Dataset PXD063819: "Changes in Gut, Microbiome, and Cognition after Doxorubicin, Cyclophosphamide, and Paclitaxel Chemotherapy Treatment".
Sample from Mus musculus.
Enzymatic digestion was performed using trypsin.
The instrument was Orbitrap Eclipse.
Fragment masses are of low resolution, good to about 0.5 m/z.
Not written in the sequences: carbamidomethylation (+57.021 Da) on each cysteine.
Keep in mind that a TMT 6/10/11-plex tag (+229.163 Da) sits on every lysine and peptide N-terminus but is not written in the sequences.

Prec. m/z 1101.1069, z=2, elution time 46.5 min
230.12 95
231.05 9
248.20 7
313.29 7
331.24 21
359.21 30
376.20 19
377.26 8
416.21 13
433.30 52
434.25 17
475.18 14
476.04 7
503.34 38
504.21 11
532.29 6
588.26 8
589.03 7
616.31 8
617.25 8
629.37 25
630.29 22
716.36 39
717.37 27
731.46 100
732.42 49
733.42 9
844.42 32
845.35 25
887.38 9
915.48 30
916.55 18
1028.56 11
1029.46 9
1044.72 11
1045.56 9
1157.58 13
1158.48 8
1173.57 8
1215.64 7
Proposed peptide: EGSLDLALEGGVDSPVGK
Confidence in the match: 0.99
Other contenders: none found
Mods: only the fixed ones
Formula: C90[13C]8H163N21[15N]2O33
Calculated mass: 2200.1993 Da
Mass error: -0.0 ppm
Species: Mus musculus
Precursor neutral mass: 2200.199 Da
Residues whose order the peaks leave open: G10-D13
Peak labels: [(376.20, "y1 +K"), (433.30, "y2 +G"), (532.29, "y3 +V"), (629.37, "y4 +P"), (716.36, "y5 +S"), (1044.72, "y9"), (1173.57, "y10 +E"), (359.21, "b1 +E"), (416.21, "b2 +G"), (503.34, "b3 +S"), (616.31, "b4 +L"), (731.46, "b5 +D"), (844.42, "b6 +L"), (915.48, "b7 +A"), (1028.56, "b8 +L"), (1157.58, "b9 +E"), (331.24, "a1"), (475.18, "a3"), (588.26, "a4"), (887.38, "a7"), (434.25, "y2 13C"), (504.21, "b3 13C"), (732.42, "b5 13C"), (916.55, "b7 13C"), (1029.46, "b8 13C"), (1045.56, "y9 13C"), (1158.48, "b9 13C")]